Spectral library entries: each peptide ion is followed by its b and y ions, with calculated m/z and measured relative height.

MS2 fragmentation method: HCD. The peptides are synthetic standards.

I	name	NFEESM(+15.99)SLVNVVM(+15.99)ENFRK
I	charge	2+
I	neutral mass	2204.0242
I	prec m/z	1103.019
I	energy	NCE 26
Mass I ion
262.119 40.0 b2
391.161 20.0 b3
520.204 20.0 b4
564.325 20.0 y4
840.403 60.0 y6
843.421 20.0 y14++
907.942 40.0 y15++
939.472 60.0 y7
972.464 20.0 y16++
1038.540 20.0 y8
1053.456 20.0 b9
1152.583 100.0 y9
1251.651 80.0 y10
1266.567 20.0 b11
1451.767 40.0 y12
$$$$

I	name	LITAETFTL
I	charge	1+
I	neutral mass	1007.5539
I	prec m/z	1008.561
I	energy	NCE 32
Mass I ion
227.175 100.0 b2
233.150 50.0 y2
328.223 99.0 b3
380.218 16.0 y3
399.260 38.0 b4
481.266 6.0 y4
528.303 57.0 b5
610.308 4.0 y5
629.350 45.0 b6
776.419 15.0 b7
877.467 10.0 b8
$$$$

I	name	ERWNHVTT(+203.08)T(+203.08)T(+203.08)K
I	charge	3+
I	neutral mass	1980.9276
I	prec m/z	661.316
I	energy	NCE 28
Mass I ion
147.113 14.0 y1
286.151 18.0 b2
362.170 100.0 b5++
411.704 74.0 b6++
462.228 15.0 b7++
586.273 16.0 b4
614.291 4.0 b8++
723.332 79.0 b5
822.401 50.0 b6
923.448 12.0 b7
1227.575 5.0 b8
$$$$

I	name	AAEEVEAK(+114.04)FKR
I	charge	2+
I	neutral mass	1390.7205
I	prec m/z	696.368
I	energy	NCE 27
Mass I ion
143.081 23.0 b2
175.119 27.0 y1
272.124 18.0 b3
401.167 35.0 b4
450.282 22.0 y3
496.288 20.0 y7++
500.235 14.0 b5
560.809 34.0 y8++
625.330 54.0 y9++
660.849 25.0 y10++
692.420 28.0 y4
763.457 50.0 y5
892.500 100.0 y6
942.453 10.0 b8
991.568 49.0 y7
1120.611 27.0 y8
$$$$

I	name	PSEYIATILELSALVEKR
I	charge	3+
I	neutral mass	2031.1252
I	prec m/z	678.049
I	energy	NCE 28
Mass I ion
175.119 18.8 y1
185.092 43.8 b2
303.214 31.2 y2
314.135 31.2 b3
358.227 6.2 y6++
401.743 18.8 y7++
432.257 18.8 y3
458.285 25.0 y8++
477.198 37.5 b4
522.806 12.5 y9++
531.325 31.2 y4
579.348 18.8 y10++
590.282 31.2 b5
644.409 37.5 y5
661.319 18.8 b6
686.414 31.2 y12++
715.446 37.5 y6
721.932 87.5 y13++
762.367 25.0 b7
778.475 62.5 y14++
802.478 93.8 y7
860.006 62.5 y15++
875.451 18.8 b8
915.562 56.2 y8
924.527 75.0 y16++
968.044 100.0 y17++
988.535 6.2 b9
1044.605 37.5 y9
1117.578 18.8 b10
1157.689 31.2 y10
$$$$

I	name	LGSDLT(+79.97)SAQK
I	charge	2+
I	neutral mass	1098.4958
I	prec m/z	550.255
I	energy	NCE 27
Mass I ion
147.113 22.0 y1
171.113 47.0 b2
258.145 20.0 b3
275.171 9.0 y2
346.208 8.0 y3
364.173 3.0 y6++
373.172 19.0 b4
433.241 28.0 y4
465.202 18.0 y8++
486.256 11.0 b5
493.713 4.0 y9++
614.255 16.0 y5
727.339 21.0 y6
929.398 53.0 y8
986.419 100.0 y9
$$$$

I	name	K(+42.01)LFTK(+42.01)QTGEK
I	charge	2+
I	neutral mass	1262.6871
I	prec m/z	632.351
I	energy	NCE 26
Mass I ion
147.113 4.0 y1
284.197 37.0 b2
333.177 6.0 y3
431.265 15.0 b3
434.225 8.0 y4
490.756 7.0 y8++
532.313 3.0 b4
547.298 2.0 y9++
562.283 7.0 y5
702.419 2.0 b5
732.389 13.0 y6
830.477 2.0 b6
833.436 31.0 y7
931.525 1.0 b7
980.505 100.0 y8
1093.589 13.0 y9
1117.589 2.0 b9
$$$$

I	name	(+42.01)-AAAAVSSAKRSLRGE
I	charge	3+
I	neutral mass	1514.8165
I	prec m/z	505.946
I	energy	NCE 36
Mass I ion
185.092 94.0 b2
256.129 59.0 b3
327.166 17.0 b4
359.204 1.0 y6++
361.183 1.0 y3
423.251 2.0 y7++
458.770 3.0 y8++
474.267 1.0 y4
502.286 11.0 y9++
545.802 71.0 y10++
561.299 4.0 y5
595.336 70.0 y11++
630.855 100.0 y12++
666.373 49.0 y13++
701.892 21.0 y14++
$$$$

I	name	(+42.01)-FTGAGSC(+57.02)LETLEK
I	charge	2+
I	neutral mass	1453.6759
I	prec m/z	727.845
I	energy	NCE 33
Mass I ion
147.113 40.0 y1
276.155 24.0 y2
291.134 20.0 b2
348.155 64.0 b3
389.239 24.0 y3
419.193 25.0 b4
446.726 6.0 y7++
476.214 13.0 b5
490.287 51.0 y4
518.753 2.0 y9++
554.271 4.0 y10++
563.246 5.0 b6
619.330 31.0 y5
633.306 7.0 y12++
732.414 28.0 y6
892.444 33.0 y7
979.477 34.0 y8
1036.498 100.0 y9
1107.535 26.0 y10
1164.557 29.0 y11
1265.604 6.0 y12
$$$$